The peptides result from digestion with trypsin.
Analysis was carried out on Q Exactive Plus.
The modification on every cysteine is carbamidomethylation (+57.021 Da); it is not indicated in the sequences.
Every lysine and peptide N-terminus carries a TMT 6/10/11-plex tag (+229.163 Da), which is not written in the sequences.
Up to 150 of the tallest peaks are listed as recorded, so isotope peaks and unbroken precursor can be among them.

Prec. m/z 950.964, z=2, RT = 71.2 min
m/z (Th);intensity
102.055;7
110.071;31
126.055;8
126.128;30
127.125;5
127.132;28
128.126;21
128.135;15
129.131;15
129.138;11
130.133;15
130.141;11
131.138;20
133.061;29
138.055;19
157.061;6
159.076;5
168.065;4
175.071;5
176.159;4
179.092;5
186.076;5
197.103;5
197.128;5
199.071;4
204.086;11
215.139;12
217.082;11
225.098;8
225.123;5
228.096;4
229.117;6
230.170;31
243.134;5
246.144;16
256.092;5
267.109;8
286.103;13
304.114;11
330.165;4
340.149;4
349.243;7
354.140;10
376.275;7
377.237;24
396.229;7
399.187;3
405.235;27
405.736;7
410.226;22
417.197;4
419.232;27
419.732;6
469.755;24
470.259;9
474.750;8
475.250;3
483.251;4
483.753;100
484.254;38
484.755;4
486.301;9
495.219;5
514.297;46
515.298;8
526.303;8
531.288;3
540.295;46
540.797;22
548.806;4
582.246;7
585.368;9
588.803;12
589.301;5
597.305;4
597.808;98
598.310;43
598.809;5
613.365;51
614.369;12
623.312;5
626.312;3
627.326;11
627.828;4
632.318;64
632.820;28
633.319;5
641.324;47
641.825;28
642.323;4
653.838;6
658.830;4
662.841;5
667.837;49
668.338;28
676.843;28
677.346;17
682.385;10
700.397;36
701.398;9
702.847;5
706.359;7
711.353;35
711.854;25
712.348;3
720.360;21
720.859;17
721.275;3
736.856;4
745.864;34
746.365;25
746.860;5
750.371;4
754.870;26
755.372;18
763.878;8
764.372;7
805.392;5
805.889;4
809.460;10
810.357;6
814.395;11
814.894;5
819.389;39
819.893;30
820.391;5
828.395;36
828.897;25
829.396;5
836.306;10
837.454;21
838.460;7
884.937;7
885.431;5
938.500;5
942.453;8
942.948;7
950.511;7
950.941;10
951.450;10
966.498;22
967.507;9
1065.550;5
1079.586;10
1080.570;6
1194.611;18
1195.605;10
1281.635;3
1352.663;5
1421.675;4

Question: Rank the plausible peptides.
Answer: FHVSHELDSASSEIN, confident

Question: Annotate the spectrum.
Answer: 597.81 b8^2+, 632.32 b9-18^2+, 613.37 b3, 667.84 b10-18^2+, 641.32 b9^2+, 514.30 b2, 540.30 b7^2+, 598.31 b8^2+ M+1, 819.39 b13-18^2+, 828.40 b13^2+, 700.40 b4, 711.35 b11-18^2+, 110.07 H immonium, 230.17 whole tag, 126.13 reporter, 819.89 b13-18^2+ M+1, 133.06 y1, 127.13 reporter, 641.83 b9^2+ M+1, 632.82 b9-18^2+ M+1, 668.34 b10-18^2+ M+1, 676.84 b10^2+, 754.87 b12-18^2+, 828.90 b13^2+ M+1, 711.85 b11-18^2+ M+1, 377.24 b1, 540.80 b7^2+ M+1, 966.50 b6, 720.36 b11^2+, 128.13 reporter, 837.45 b5, 131.14 reporter, 1194.61 b8, 755.37 b12-18^2+ M+1, 677.35 b10^2+ M+1, 720.86 b11^2+ M+1, 246.14 y2, 129.13 reporter, 130.13 reporter, 128.14 reporter, 286.10 SSE-18 internal, 614.37 b3 M+1, 215.14 EL-28 internal, 588.80 b8-18^2+, 129.14 reporter, 130.14 reporter, 304.11 SSE internal, 217.08 SE internal, 1079.59 b7, 1195.61 b8 M+1, 354.14 SHE internal, 809.46 a5, 682.39 b4-18, 585.37 a3, 486.30 a2, 701.40 b4 M+1, 967.51 b6 M+1, 225.10 SH internal, 942.45 parent-17^2+, 515.30 b2 M+1, 267.11 HE internal, 763.88 b12^2+, 884.94 b14^2+, 349.24 a1, 838.46 b5 M+1, 102.06 E immonium, 942.95 parent-17^2+ M+1, 157.06 SS-18 internal, 229.12 y2-17, 243.13 EL internal, 175.07 SS internal, 820.39 b13-18^2+ M+2, 598.81 b8^2+ M+2, 197.10 SH-28 internal, 495.22 HELD internal, 938.50 a6, 127.13 reporter, 633.32 b9-18^2+ M+2, 589.30 b8-18^2+ M+1, 829.40 b13^2+ M+2, 159.08 SA internal, 885.43 b14^2+ M+1, 225.12 EL-18 internal, 330.17 SEI internal, 199.07 SE-18 internal, 642.32 b9^2+ M+2, 417.20 SSEI internal, 1281.64 b9, 531.29 b7-18^2+

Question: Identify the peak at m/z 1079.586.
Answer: The signal at m/z 1079.586 is annotated b7: the first 7 residues (FHVSHEL), charge 1+.

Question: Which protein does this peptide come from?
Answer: Secreted phosphoprotein 1 (SPP1, A0A8C0PHC3), residues 289 to 303; the same sequence is also encoded elsewhere (other genes: 1).

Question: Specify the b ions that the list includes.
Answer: b1, b2, b3, b4, b5, b6, b7, b8, b9, b10, b11, b12, b13 and b14.

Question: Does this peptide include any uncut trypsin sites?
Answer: It has none.